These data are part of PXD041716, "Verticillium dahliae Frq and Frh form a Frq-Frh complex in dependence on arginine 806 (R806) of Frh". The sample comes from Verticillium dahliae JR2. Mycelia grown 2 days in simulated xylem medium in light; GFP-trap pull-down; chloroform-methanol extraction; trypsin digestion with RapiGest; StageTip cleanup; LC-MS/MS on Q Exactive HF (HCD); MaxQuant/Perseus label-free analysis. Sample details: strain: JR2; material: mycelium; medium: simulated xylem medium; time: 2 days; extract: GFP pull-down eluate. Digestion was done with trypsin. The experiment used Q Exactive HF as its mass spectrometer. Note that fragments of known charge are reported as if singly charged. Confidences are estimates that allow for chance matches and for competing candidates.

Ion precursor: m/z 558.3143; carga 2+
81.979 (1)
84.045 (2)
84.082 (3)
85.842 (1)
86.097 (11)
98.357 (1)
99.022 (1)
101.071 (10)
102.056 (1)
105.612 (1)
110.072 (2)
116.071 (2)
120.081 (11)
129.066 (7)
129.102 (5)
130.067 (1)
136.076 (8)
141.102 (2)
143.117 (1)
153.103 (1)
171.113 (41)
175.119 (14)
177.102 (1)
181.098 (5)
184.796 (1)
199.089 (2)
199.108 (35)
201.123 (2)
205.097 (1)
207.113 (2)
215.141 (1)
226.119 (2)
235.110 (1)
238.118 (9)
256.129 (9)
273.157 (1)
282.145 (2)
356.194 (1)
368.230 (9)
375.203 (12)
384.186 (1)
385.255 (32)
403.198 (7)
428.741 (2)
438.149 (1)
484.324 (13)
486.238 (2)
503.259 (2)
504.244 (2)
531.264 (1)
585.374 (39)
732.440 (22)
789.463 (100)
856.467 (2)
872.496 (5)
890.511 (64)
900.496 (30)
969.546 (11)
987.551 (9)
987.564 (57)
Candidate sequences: {"GAPTGFTVPIR": "99%"}
Monoisotopic mass: 1114.6135 Da; Explained intensity: 84%; Bonds covered: 8 of 10; Precursor neutral mass: 1114.614 Da
Marked peaks: imm. L/I 86.097 | a2 101.071 | imm. F 120.081 | b2 129.066 | int(PT-CO) 171.113 | y1 175.119 | int(GF-CO) 177.102 | int(PT-H2O) 181.098 | int(PT) 199.108 | int(TV) 201.123 | int(GF) 205.097 | b3 226.119 | int(PTG-H2O) 238.118 | int(PTG) 256.129 | a5 356.194 | y3-NH3 368.230 | b5 384.186 | y3 385.255 | int(PTGF) 403.198 | y4 484.324 | a6 503.259 | int(PTGFT) 504.244 | b6 531.264 | y5 585.374 | y6 732.440 | y7 789.463 | y8-H2O 872.496 | y8 890.511 | y9-H2O 969.546 | y9 987.564